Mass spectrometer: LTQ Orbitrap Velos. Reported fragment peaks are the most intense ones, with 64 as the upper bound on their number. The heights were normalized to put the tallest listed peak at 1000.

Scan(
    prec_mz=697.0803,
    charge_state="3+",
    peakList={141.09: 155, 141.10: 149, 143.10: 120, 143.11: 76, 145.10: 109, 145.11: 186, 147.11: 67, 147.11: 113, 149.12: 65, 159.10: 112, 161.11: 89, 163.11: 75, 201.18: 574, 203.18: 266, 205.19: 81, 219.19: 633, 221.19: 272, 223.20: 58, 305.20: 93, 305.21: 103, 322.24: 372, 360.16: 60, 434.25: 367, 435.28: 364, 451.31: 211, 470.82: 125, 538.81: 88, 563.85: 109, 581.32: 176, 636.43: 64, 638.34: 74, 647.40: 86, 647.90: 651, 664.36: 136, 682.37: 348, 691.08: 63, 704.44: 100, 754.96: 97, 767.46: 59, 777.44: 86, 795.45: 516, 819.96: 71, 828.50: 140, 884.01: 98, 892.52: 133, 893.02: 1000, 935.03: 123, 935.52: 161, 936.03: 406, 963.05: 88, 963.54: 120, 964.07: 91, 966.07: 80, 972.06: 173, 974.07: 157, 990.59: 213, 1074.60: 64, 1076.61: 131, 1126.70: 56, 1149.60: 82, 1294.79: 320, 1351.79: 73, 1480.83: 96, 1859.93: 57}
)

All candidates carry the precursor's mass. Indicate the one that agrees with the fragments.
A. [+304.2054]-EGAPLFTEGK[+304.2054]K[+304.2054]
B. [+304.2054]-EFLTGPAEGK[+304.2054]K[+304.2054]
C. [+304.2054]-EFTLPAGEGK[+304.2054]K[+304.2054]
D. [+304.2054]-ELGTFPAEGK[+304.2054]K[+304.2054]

C - [+304.2054]-EFTLPAGEGK[+304.2054]K[+304.2054]. The matched b and y ions number 6 for A, 11 for B, 16 for C and 6 for D.

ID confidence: 0.99
What each peak is: 647.90 (y7++); 795.45 (b4); 434.25 (b1); 682.37 (b3); 1294.79 (y7); 451.31 (y1); 581.32 (b2); 828.50 (y10++); 664.36 (b3-H2O); 470.82 (y3++); 963.54 (b6); 563.85 (y5++); 305.21 (intact tag); 704.44 (y8++); 754.96 (y9++); 777.44 (b4-H2O); 1149.60 (b8); 819.96 (b10++); 691.08 (prec-H2O+++); 767.46 (a4); 1126.70 (y5)